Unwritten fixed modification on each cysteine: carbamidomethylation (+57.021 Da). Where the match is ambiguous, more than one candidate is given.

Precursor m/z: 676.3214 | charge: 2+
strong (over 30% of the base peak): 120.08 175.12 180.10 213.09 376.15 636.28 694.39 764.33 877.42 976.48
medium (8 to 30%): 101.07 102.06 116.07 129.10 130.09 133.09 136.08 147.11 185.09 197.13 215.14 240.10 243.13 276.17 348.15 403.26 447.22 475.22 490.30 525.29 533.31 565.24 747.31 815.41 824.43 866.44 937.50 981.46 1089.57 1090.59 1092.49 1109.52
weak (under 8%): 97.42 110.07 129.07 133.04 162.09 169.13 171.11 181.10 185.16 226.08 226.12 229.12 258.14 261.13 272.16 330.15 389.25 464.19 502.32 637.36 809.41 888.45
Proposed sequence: (+26.02)-EGYVLQATCER
P(correct): 0.90
Alternatives: none found
Modifications: an acetaldehyde adduct on the N-terminus
Calculated mass: 1350.6238 Da
Intensity explained: 52%
Cleavages seen: 8 of 10
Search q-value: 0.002
Stretches of unproven order: E1-G2, C9-E10
Peak identities: Q immonium (101.07), E immonium (102.06), C(cam) immonium (133.04), Y immonium (136.08), y1 (175.12), a2 (185.09), b2 (213.09), a3 (348.15), b3 (376.15), a4 (447.22), y3 (464.19), b4 (475.22), y4 (565.24), y5 (636.28), y6-NH3 (747.31), y6 (764.33), y7 (877.42), b8 (888.45), y8 (976.48)

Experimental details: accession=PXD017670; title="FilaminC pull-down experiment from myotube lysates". The study covers Homo sapiens and Mus musculus. Pull-down study testing whether FILIP1 and other myotube proteins bind differently to two filamin C (FLNc) fragments. His-tagged FLNc domains 1-3 and domains 18-21 on Ni-NTA beads were used as bait in lysates of differentiated mouse C2 myotubes, with empty beads as control; one gel band per lane was analysed. Sample conditions: strain: C2 myotubes; material: myotube lysate pull-down eluate (gel band). Digested with trypsin. For these measurements the instrument was Q Exactive. Fragment peaks have been charge-reduced to 1+ wherever their charge could be determined.